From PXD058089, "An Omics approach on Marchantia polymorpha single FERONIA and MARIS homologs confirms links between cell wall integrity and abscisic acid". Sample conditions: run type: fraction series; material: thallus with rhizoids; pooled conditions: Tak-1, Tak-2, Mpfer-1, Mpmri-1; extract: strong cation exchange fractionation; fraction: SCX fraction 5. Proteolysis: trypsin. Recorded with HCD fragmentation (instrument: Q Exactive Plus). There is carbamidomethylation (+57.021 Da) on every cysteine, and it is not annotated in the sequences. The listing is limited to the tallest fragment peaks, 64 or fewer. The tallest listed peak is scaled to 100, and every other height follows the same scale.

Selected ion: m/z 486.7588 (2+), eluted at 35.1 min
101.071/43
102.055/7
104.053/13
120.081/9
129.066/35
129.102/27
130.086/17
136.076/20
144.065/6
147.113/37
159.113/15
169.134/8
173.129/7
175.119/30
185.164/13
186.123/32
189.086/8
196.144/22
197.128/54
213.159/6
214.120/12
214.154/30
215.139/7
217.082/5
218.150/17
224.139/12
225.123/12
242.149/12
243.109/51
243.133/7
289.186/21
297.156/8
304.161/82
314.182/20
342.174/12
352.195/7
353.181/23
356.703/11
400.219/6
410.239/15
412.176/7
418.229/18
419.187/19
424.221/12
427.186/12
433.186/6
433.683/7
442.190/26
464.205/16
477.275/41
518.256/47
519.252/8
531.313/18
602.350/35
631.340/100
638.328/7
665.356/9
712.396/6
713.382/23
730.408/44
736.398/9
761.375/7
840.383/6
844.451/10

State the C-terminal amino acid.
R, that is, arginine.

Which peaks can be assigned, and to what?
a2 (101.071), imm(E) (102.055), b2 (129.066), y1 (175.119), int(VL-28) (185.164), int(NV-28) (186.123), int(VL) (213.159), int(NV) (214.120), b3 (243.109), y2 (304.161), a4 (314.182), b4 (342.174), y6-18^2+ (356.703), y3 (419.187), y4 (518.256), y5 (631.340), y6-18 (712.396), y6-17 (713.382), y6 (730.408), y7 (844.451)

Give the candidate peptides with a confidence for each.
GANVLVDER (0.99)
Apparently also in the isolation window: QIQALEAAK, 2+, precursor 486.28. Ions: y1 (147.113), y2 (218.150), b2 (242.149), y3 (289.186), y4 (418.229), y5 (531.313), y6 (602.350)